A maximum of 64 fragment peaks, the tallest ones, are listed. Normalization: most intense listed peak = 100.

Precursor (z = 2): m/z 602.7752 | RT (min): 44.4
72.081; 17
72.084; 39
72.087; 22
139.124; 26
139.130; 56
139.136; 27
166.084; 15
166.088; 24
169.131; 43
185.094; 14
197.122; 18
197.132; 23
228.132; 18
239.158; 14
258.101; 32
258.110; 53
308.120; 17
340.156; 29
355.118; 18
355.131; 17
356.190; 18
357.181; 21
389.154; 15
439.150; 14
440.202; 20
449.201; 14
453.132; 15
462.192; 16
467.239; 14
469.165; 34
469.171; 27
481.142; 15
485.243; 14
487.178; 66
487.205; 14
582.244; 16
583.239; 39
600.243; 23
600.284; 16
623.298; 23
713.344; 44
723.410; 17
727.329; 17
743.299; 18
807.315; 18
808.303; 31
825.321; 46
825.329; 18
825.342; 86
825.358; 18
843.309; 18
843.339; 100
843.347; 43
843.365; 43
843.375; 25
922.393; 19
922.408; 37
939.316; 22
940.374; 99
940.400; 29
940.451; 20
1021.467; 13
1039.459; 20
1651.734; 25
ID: QEVQDQDPVF
Match probability: 0.99
Intensity explained: 30%
Bond coverage: 7 of 9
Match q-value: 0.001
From protein: DNA-directed RNA polymerase I subunit RPA43 (POLR1F, Q3B726)
Taxon: Homo sapiens
Assigned peaks: y1+ = 166.088, b2+ = 258.110, b3+ = 357.181, b4+ = 485.243, b5+ = 600.243, b7+ = 843.347, b8+ = 940.400, b9+ = 1039.459, b3-NH3+ = 340.156, b4-H2O+ = 467.239, b5-H2O+ = 582.244, b5-NH3+ = 583.239, b7-H2O+ = 825.342, b8-H2O+ = 922.393, b9-H2O+ = 1021.467, int(QDQD) = 487.178, V immonium = 72.081

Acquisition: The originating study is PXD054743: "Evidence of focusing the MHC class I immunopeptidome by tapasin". The sample was prepared from Homo sapiens. Recorded for this sample: strain: LCL 721.220; material: B-lymphoblast cell line; genotype: HLA-B*44:05 W147A mutant with tapasin; extract: MHC class I immunoaffinity purified peptides, acid eluted; fraction: 4. The analysis was done without digesting the sample with a protease. What were the spectra measured on? TripleTOF 5600.